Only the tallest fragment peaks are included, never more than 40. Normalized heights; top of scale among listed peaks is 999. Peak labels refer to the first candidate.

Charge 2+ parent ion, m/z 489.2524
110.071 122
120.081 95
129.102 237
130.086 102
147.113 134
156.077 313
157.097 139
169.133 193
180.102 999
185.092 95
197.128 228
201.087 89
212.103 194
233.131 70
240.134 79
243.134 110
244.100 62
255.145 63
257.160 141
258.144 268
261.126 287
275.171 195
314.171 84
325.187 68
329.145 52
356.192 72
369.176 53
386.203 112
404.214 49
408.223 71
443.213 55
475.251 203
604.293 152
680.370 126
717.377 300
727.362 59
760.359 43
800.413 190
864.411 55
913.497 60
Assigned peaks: 147.113 = y1, 275.171 = y2, 404.214 = y3, 475.251 = y4, 604.293 = y5, 717.377 = y6, 864.411 = y7, 261.126 = b2, 129.102 = y1-H2O, 130.086 = y1-NH3, 257.160 = y2-H2O, 258.144 = y2-NH3, 386.203 = y3-H2O, 800.413 = y7-CH4SO, 197.128 = b2-CH4SO, 233.131 = a2, 314.171 = LEA internal, 329.145 = AEQ internal, 443.213 = LEAE internal
Sequences that fit:
* LM(ox)LEAEQK (confidence 99%)
Elemental formula: C41H72N10O15S | Monoisotopic mass: 976.4899 Da | Mass error: +0.3 ppm | Matched intensity: 48% | Order taken from the database: none

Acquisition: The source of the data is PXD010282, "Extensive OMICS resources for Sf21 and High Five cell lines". The study covers Spodoptera frugiperda and Trichoplusia ni. Conditions of this sample: strain: Sf21; material: cells; extract: tryptic peptides, high pH reversed-phase prefractionated; method: MaxQuant Andromeda peak list, HCD FTMS. Protease for the digest: trypsin. Fragment peaks have been charge-reduced to 1+ wherever their charge could be determined.